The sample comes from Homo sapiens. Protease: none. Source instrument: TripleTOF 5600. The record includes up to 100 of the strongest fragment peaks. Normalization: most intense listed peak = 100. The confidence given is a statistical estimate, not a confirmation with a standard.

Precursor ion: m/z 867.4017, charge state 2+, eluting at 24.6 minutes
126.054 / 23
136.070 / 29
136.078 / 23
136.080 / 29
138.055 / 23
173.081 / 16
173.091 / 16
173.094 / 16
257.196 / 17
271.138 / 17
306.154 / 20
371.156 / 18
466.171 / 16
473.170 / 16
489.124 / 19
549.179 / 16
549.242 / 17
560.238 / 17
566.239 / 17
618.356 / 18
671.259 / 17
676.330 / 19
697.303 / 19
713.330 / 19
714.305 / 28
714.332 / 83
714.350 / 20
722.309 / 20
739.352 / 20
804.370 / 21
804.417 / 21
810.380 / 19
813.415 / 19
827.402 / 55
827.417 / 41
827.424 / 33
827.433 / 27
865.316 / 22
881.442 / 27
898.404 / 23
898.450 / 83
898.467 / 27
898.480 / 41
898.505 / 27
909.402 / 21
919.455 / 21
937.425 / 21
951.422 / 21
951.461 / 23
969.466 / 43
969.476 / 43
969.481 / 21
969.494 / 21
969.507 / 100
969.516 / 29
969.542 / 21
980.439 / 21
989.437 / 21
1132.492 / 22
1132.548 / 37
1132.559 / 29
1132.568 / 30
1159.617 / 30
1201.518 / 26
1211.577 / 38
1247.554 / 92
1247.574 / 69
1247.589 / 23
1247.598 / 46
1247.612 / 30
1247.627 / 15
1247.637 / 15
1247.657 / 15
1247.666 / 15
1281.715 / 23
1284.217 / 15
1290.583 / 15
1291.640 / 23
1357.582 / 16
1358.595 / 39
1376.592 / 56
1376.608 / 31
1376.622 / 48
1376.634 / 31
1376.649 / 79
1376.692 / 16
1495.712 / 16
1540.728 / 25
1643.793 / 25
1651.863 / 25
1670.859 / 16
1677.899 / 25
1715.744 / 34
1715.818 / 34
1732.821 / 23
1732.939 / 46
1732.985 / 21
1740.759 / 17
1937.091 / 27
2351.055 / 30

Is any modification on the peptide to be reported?
The answer is no.

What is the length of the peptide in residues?
15 residues in total.

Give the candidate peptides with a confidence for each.
* TAGQEDYAAIRDNYF 0.99

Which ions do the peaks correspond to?
136.078 -> Imm-Y, 173.091 -> b2, 549.242 -> internal RDNY, 697.303 -> y5-NH3, 714.332 -> y5, 810.380 -> y6-NH3, 827.402 -> y6, 881.442 -> y7-NH3, 898.450 -> y7, 951.461 -> y8-H2O, 969.481 -> y8, 1132.548 -> y9, 1247.574 -> y10, 1291.640 -> b12, 1358.595 -> y11-H2O, 1376.608 -> y11

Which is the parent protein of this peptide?
Ras-related protein Ral-A (RALA, P11233), residues 69 to 83; the same sequence is also encoded elsewhere (other genes: 1).

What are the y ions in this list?
y5, y6, y7, y8, y9, y10 and y11.

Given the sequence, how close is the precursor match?
The error is +11.3 ppm relative to the theoretical m/z of 867.3919.

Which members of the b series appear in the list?
b2 and b12.